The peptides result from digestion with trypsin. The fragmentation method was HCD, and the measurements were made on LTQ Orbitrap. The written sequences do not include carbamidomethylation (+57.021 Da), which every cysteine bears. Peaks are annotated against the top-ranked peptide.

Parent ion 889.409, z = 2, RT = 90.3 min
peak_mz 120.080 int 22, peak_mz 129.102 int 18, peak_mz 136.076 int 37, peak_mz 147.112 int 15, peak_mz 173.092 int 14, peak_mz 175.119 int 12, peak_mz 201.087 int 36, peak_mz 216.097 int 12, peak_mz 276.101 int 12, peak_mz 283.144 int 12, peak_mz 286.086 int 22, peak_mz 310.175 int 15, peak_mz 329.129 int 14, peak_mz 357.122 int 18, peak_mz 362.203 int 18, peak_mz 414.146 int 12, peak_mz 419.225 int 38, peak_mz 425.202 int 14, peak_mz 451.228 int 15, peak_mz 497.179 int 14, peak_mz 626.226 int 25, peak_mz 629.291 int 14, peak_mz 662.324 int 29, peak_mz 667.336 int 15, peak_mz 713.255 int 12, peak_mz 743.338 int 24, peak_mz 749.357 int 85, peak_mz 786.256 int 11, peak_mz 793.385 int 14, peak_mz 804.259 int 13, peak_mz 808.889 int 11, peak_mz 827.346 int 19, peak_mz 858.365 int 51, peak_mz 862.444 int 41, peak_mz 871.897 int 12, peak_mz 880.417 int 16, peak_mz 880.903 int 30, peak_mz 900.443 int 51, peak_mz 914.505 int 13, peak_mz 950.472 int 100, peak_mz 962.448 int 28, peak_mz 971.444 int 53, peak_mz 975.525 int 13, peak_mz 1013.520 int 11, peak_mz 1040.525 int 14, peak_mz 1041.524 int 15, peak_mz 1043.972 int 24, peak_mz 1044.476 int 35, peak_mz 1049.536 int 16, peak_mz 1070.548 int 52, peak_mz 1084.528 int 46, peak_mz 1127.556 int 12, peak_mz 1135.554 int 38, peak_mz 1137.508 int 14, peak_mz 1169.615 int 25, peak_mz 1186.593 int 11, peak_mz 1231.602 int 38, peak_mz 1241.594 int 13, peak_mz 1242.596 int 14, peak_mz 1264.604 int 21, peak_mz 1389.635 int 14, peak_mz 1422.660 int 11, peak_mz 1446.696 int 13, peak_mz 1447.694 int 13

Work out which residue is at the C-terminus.
K (lysine).

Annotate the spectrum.
120.080 → immonium F
129.102 → y1-H2O
136.076 → immonium Y
147.112 → y1
173.092 → a2
201.087 → b2
310.175 → y2
425.202 → y3
629.291 → y5
743.338 → y6
858.365 → y7
880.903 → parent-NH3++
971.444 → y8
1084.528 → y9
1231.602 → y10
1446.696 → y12
1447.694 → y12 13C

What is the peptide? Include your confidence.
{"AEMSQFLIDNGFDYK": "high, 99%"}

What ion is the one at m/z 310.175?
You are looking at y2 at m/z 310.175, which corresponds to the last 2 residues (YK), charge 1+.

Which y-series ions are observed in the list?
y1, y2, y3, y5, y6, y7, y8, y9, y10 and y12.

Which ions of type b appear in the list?
b2.

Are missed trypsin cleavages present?
Missed sites: 0.